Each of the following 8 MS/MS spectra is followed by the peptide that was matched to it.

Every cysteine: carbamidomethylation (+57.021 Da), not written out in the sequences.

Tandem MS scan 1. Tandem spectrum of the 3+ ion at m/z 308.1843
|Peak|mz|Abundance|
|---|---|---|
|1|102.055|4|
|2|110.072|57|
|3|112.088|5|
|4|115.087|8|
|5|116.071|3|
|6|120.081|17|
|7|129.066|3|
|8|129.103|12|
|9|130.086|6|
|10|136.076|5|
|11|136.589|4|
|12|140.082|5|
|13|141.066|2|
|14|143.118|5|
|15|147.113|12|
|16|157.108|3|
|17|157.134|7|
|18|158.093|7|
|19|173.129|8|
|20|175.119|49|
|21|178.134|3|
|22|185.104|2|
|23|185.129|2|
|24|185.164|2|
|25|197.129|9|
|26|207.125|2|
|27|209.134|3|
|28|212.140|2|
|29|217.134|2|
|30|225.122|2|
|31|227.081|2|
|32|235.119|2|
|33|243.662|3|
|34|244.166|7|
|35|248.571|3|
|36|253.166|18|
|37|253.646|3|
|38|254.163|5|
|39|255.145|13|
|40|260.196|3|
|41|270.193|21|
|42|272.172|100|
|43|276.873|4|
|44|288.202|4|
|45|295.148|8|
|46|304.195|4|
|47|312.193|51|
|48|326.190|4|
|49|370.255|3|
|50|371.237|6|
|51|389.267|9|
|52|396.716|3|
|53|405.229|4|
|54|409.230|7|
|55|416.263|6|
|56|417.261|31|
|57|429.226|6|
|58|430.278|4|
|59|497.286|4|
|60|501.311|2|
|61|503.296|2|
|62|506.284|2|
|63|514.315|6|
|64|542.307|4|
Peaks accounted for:
y1 175.119
y2 272.172
y2++ 136.589
y3 409.230
y4 506.284
y4++ 253.646
y6++ 405.229
b2 270.193
b3 417.261
b3++ 209.134
b4 514.315
b5++ 326.190
y1-H2O 157.108
y1-NH3 158.093
y2-H2O 254.163
y2-NH3 255.145
y6-NH3++ 396.716
b2-NH3 253.166
b4-NH3 497.286
a3 389.267
int PH-CO 207.125
int PH 235.119
imm H 110.072
imm R-NH3 112.088
imm F 120.081
Peptide: LRFPHPR (secure)
PTMs: none | Precursor mass error: +1.5 ppm | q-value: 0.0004

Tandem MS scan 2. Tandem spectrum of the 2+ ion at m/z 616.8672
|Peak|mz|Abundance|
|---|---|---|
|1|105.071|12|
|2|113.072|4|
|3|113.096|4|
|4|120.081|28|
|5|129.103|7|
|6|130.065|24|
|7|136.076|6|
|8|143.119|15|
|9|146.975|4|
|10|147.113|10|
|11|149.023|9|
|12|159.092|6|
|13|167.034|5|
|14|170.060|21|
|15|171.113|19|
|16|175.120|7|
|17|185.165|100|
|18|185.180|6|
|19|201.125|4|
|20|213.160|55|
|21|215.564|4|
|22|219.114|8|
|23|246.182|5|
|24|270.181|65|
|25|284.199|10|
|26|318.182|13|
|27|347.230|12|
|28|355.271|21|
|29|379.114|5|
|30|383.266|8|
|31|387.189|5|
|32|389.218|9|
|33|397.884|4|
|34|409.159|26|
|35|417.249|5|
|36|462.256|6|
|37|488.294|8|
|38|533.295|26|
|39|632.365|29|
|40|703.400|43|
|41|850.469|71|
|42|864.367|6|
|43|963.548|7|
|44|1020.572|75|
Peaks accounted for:
y1 147.113
y2 246.182
y3 347.230
y4 462.256
y5 533.295
y6 632.365
y7 703.400
y8 850.469
y9 963.548
y10 1020.572
b2 213.160
b3 270.181
b4 383.266
y1-H2O 129.103
a2 185.165
a4 355.271
int LG-CO 143.119
int LG 171.113
int TV 201.125
int FA 219.114
int LGL 284.199
int GLF 318.182
int VADT 387.189
int GLFA 389.218
imm F 120.081
Peptide: VLGLFAVADTVK (secure)
PTMs: none | Precursor mass error: +1.8 ppm | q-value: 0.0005

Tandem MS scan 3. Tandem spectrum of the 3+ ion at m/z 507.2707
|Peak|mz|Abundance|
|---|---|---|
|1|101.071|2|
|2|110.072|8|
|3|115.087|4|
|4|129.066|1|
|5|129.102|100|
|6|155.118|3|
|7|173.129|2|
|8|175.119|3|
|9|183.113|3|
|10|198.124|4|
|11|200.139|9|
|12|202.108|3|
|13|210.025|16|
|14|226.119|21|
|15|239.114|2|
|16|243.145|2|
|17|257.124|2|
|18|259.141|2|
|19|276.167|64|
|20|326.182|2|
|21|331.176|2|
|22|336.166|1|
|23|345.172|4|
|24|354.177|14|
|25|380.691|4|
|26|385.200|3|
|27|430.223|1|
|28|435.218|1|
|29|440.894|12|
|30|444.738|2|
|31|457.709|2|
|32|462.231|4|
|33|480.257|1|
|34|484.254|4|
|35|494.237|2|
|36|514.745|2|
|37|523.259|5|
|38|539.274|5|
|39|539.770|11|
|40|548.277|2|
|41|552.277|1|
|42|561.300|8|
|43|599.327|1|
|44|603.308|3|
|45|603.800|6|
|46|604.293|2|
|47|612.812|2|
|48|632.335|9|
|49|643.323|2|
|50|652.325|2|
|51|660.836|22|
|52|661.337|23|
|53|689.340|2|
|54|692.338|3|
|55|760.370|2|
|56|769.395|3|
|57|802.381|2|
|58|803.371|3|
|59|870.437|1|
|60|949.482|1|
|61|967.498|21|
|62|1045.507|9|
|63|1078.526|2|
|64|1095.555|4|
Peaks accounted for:
y1 175.119
y2 276.167
y4 462.231
y5 561.300
y6 632.335
y7 769.395
y7++ 385.200
y8 870.437
y9 967.498
y9++ 484.254
y10 1095.555
y10++ 548.277
y12++ 660.836
y12+++ 440.894
b2 200.139
b8++ 444.738
b9++ 480.257
y2-NH3 259.141
y9-H2O 949.482
y10-NH3 1078.526
y10-H2O++ 539.274
y10-NH3++ 539.770
y11-H2O++ 603.308
y11-NH3++ 603.800
y12-NH3++ 652.325
b2-NH3 183.113
int PQ-CO 198.124
int PQ 226.119
int TH 239.114
int QQ 257.124
int PTH 336.166
int PQQ 354.177
int PQQPT 552.277
int PQQPTH 689.340
imm Q 101.071
imm H 110.072
y12++ isotope 661.337
Peptide: AKPQQPTHAVADTR (secure)
PTMs: none | Precursor mass error: -0.0 ppm | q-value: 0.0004

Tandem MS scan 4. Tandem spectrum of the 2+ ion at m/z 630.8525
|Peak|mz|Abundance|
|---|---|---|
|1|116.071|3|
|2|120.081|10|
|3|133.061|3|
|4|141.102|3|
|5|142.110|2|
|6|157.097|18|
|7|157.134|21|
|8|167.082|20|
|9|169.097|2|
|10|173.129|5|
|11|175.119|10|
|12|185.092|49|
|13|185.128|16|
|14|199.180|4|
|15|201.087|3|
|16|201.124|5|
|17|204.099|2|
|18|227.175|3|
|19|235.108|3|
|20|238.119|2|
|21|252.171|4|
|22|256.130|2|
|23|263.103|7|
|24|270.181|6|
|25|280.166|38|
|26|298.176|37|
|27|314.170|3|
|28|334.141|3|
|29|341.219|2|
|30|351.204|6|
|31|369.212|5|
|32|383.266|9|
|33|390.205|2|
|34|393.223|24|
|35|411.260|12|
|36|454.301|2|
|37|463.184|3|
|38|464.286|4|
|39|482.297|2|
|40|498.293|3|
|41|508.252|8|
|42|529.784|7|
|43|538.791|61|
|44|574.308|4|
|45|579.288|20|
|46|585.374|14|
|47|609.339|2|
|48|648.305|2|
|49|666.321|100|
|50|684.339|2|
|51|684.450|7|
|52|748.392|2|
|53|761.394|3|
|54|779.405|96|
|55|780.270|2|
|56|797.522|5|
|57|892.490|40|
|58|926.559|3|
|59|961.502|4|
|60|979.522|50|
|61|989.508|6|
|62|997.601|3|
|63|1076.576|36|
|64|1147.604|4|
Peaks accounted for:
y1 175.119
y3 393.223
y4 508.252
y5 579.288
y6 666.321
y7 779.405
y7++ 390.205
y8 892.490
y9 979.522
y10 1076.576
y10++ 538.791
y11 1147.604
y11++ 574.308
b2 185.128
b4 369.212
b5 482.297
y6-H2O 648.305
y7-H2O 761.394
y9-H2O 961.502
y10-H2O++ 529.784
b4-H2O 351.204
b5-H2O 464.286
a2 157.134
a4 341.219
a5 454.301
int AP-CO 141.102
int PS-CO 157.097
int PS-H2O 167.082
int AP 169.097
int SI-CO 173.129
int PS 185.092
int IL-CO 199.180
int SI 201.124
int IL 227.175
int DF-CO 235.108
int APS-H2O 238.119
int APS 256.130
int DF 263.103
int PSI-H2O 280.166
int PSI 298.176
int ADF 334.141
int PSIL 411.260
int PSILS 498.293
imm F 120.081
Peptide: IAPSILSADFAR (secure)
PTMs: none | Precursor mass error: +2.4 ppm | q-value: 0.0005

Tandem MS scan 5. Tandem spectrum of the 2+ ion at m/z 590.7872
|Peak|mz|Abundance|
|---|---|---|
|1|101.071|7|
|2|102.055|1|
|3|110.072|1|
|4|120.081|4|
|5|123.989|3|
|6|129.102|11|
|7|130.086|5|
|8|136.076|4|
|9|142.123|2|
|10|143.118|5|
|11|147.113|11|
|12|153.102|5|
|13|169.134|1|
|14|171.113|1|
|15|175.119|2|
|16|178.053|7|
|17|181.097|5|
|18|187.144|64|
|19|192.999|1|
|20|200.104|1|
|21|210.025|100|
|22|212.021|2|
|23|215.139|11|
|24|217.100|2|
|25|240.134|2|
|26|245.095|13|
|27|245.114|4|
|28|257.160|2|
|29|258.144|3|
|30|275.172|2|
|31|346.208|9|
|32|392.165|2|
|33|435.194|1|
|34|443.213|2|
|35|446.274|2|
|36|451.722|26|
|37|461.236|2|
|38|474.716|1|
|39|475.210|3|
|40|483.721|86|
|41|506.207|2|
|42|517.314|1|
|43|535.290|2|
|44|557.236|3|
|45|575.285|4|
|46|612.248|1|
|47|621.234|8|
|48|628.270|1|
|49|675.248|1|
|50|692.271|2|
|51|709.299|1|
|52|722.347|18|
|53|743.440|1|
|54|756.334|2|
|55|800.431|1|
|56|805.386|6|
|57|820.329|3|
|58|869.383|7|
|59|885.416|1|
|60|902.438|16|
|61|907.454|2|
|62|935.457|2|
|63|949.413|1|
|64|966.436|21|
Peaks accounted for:
y1 147.113
y2 275.172
y3 346.208
y4 461.236
y5 575.285
y6 722.347
y7 869.383
y7++ 435.194
y8 966.436
y8++ 483.721
b2 215.139
y1-H2O 129.102
y1-NH3 130.086
y2-H2O 257.160
y2-NH3 258.144
y7-CH4SO 805.386
y8-CH4SO 902.438
y8-NH3 949.413
y8-CH4SO++ 451.722
y8-H2O++ 474.716
y8-NH3++ 475.210
a2 187.144
int AQ 200.104
int PM(ox)-CO 217.100
int PM(ox) 245.095
int PM(ox)F 392.165
int PM(ox)FN 506.207
int PM(ox)FND 621.234
int PM(ox)FNDA 692.271
imm Q 101.071
imm F 120.081
Peptide: TLPM(ox)FNDAQK (secure)
PTMs: oxidation on M4 | Precursor mass error: +0.4 ppm | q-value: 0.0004

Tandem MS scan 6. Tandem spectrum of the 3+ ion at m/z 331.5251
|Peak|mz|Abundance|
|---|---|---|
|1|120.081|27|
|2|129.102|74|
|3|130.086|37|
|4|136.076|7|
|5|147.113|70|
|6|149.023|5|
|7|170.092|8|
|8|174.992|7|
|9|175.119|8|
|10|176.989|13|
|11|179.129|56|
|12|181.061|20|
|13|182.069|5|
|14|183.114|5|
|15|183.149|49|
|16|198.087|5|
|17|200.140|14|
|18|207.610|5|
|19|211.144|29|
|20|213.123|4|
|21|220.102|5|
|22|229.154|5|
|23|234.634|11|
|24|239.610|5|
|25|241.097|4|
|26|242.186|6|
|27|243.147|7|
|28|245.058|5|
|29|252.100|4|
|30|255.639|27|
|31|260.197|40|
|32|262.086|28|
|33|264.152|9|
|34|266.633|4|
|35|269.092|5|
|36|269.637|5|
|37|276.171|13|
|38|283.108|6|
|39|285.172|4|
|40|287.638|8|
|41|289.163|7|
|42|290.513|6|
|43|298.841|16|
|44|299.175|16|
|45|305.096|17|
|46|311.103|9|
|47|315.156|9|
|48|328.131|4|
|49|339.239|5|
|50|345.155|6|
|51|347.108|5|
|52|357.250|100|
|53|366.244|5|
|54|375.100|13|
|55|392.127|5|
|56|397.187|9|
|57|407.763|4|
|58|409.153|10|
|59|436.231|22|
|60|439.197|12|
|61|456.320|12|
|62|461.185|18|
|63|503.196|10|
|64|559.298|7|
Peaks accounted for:
y1 147.113
y2 260.197
y3 357.250
y3++ 179.129
y4 456.320
y6++ 366.244
b2 262.086
b3 409.153
y1-H2O 129.102
y1-NH3 130.086
y2-H2O 242.186
y3-H2O 339.239
b2-CH4SO 198.087
b2-NH3 245.058
b3-CH4SO 345.155
b3-NH3 392.127
int PL-CO 183.149
int PL 211.144
int FK 276.171
imm F 120.081
Peptide: NM(ox)FKVPLK (secure)
PTMs: oxidation on M2 | Precursor mass error: +1.0 ppm | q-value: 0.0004

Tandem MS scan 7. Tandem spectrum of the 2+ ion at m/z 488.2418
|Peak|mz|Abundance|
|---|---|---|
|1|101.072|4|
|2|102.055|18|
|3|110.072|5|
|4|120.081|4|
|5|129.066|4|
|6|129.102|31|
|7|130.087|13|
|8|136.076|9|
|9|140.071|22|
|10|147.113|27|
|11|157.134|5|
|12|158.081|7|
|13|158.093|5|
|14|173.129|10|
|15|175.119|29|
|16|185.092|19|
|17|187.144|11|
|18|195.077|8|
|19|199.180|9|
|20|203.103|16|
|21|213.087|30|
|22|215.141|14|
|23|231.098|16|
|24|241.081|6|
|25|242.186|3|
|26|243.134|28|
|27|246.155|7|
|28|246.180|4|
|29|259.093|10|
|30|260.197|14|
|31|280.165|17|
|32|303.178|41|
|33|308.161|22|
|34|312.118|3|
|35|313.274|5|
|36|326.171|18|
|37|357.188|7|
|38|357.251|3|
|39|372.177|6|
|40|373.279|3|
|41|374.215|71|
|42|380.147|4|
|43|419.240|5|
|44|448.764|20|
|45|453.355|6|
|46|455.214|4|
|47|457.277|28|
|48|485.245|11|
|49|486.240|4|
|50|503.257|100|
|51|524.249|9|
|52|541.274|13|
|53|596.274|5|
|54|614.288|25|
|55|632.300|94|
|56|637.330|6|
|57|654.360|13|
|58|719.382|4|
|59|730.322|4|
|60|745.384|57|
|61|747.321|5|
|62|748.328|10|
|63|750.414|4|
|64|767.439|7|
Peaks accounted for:
y1 175.119
y2 246.155
y3 303.178
y4 374.215
y5 503.257
y6 632.300
y7 745.384
b2 231.098
b7 730.322
y1-NH3 158.093
y4-NH3 357.188
y5-H2O 485.245
y6-H2O 614.288
b2-H2O 213.087
b3-H2O 326.171
b4-H2O 455.214
a1 102.055
a2 203.103
int AG-CO 101.072
int AG 129.066
int TL-CO 187.144
int TL 215.141
int EE-H2O 241.081
int LE 243.134
int EE 259.093
int LEE 372.177
Peptide: ETLEEAGAR (secure)
PTMs: none | Precursor mass error: +2.2 ppm | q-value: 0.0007

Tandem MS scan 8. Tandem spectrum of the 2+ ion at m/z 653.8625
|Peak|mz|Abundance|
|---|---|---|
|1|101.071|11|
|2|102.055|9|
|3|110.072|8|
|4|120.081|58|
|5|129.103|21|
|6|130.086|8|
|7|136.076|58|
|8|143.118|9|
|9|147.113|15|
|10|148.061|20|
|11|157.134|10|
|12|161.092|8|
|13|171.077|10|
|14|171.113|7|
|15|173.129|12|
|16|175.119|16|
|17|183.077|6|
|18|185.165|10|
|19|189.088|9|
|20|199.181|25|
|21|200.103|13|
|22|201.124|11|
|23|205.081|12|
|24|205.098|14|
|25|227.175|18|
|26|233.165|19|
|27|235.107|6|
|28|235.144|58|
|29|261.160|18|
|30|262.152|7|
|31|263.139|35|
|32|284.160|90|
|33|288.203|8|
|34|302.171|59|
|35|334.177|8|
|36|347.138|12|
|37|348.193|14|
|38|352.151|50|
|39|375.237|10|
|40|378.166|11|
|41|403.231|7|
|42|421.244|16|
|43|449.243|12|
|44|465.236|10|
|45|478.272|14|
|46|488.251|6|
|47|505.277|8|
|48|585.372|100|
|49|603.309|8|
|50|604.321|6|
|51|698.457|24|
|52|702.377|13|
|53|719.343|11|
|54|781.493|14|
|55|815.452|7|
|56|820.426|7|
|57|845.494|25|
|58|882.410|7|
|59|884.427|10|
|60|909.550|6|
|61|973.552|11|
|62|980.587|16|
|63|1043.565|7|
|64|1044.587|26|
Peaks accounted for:
y1 175.119
y2 262.152
y3 375.237
y5 585.372
y6 698.457
y7 845.494
y8 973.552
y9 1044.587
b2 263.139
b3 334.177
y7-CH4SO 781.493
y8-CH4SO 909.550
y8-H2O++ 478.272
y9-CH4SO 980.587
a2 235.144
int AQM(ox) 347.138
imm Q 101.071
imm Y 136.076
Peptide: VYAQM(ox)IPILSR (secure)
PTMs: oxidation on M5 | Precursor mass error: -0.8 ppm | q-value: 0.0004

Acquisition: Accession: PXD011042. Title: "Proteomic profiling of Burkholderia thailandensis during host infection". Species listed for the study: Homo sapiens and Burkholderia thailandensis. Protease: trypsin. The experiment used Q Exactive as its mass spectrometer.